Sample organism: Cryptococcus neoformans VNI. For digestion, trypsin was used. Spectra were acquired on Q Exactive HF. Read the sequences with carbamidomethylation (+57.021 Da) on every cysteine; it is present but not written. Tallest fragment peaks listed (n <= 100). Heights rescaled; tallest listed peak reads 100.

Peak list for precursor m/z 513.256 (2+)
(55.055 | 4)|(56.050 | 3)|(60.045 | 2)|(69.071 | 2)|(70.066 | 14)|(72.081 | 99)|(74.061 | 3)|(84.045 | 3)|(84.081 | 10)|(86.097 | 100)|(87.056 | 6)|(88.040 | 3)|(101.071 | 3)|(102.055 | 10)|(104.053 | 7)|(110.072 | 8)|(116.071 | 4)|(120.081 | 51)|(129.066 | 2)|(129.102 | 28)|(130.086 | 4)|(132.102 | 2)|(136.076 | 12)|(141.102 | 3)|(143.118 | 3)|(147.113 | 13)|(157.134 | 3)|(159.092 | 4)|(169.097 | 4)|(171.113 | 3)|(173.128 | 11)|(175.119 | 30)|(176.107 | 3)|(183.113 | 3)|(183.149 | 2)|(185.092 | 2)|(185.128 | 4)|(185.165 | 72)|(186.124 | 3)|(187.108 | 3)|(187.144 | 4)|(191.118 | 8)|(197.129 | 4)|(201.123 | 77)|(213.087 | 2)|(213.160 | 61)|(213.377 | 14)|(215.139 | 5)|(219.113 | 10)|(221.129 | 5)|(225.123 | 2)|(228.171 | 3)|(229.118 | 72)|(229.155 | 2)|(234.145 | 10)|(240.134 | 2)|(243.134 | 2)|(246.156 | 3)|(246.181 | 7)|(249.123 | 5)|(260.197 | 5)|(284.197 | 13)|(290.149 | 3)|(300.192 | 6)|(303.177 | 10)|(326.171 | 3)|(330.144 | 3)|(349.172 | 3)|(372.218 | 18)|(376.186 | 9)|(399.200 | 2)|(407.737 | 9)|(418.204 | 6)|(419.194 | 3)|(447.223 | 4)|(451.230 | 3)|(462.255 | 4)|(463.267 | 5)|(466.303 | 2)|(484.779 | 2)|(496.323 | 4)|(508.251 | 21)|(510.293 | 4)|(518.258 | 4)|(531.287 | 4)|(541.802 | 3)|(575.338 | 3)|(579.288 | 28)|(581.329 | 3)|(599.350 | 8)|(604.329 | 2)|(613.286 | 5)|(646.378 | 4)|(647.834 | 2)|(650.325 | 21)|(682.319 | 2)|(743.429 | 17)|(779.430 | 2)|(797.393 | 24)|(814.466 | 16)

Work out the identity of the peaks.
immonium V (72.08), immonium E-H2O (84.05), immonium E (102.06), immonium F (120.08), y1 (175.12), a2 (201.12), b2 (229.12), y5 2+ (290.15), b3 (376.19), y7 2+ (399.20), int EFAA (419.19), b4 (447.22), y3 (451.23), y4 (508.25), b5 (518.26), y5 (579.29), y6 (650.33), y7 (797.39)

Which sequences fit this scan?
VEFAAGFER
Estimated probability: 99%
Probably mixed in: VIAPALIDSK/2 at m/z 513.81, with y1 (147.11), b2 (213.16), y2 (234.15), b3 (284.20), y3 (349.17), y4 (462.26), y5 (575.34), y6 (646.38), y7 (743.43), y8 (814.47)